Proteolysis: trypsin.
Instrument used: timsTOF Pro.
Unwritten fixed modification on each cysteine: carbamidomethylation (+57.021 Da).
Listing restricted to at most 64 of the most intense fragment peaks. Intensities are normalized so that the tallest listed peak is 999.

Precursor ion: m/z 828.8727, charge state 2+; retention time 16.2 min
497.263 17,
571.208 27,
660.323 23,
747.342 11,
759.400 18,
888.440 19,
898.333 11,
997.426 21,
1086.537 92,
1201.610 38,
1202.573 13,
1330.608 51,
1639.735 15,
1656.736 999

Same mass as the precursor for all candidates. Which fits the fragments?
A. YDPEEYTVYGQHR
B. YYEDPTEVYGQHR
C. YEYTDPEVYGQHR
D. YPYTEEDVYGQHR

(B)
Looking at matched b and y ions, we get 6 for A, 9 for B, 7 for C and 6 for D.

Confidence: firm, 99%
Fragment matches:
mz,ion
497.263,y4
571.208,b4
660.323,y5
747.342,y12^2
759.400,y6
888.440,y7
997.426,b8
1086.537,y9
1330.608,y11
1656.736,precursor